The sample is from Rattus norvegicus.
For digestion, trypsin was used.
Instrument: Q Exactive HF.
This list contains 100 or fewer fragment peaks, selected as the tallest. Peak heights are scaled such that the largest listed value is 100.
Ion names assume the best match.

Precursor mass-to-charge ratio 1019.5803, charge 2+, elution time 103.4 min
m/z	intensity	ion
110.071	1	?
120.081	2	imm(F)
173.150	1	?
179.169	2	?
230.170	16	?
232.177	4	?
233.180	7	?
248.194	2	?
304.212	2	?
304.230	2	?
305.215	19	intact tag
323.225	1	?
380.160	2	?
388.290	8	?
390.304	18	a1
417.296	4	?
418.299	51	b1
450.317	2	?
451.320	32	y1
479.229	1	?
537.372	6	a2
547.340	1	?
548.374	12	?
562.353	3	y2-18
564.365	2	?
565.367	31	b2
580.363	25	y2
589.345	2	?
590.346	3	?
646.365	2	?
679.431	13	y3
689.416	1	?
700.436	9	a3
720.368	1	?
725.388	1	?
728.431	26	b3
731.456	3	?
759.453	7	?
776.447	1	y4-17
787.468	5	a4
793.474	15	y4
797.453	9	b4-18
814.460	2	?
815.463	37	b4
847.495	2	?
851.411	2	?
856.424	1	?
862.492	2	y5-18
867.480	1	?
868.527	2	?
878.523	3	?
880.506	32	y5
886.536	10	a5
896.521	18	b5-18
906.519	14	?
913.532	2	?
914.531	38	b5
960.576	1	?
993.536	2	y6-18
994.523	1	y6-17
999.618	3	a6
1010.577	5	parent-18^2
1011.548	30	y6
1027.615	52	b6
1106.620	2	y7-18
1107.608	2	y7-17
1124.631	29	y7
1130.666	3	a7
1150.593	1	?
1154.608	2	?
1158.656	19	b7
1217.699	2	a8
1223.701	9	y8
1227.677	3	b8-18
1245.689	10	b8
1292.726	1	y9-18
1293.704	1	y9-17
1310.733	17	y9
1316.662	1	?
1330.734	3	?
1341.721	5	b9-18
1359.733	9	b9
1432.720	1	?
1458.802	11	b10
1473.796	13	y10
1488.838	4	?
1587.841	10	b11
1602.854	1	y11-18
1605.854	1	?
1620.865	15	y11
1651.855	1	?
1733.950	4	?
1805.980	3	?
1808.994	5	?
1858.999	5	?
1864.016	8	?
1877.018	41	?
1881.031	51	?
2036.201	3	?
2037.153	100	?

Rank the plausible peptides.
#1 (+304.21)-LFYSVLMSNVEK(+304.21) 0.99

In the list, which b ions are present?
b1, b2, b3, b4, b5, b6, b7, b8, b9, b10 and b11.

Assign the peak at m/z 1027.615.
The ion observed at m/z 1027.615 is b6. It represents the first 6 residues (LFYSVL), charge 1+.

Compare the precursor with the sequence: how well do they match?
Expected m/z 1019.5806; deviation -0.3 ppm.

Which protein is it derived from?
NADP-dependent malic enzyme (Me1, P13697), residues 85 to 96.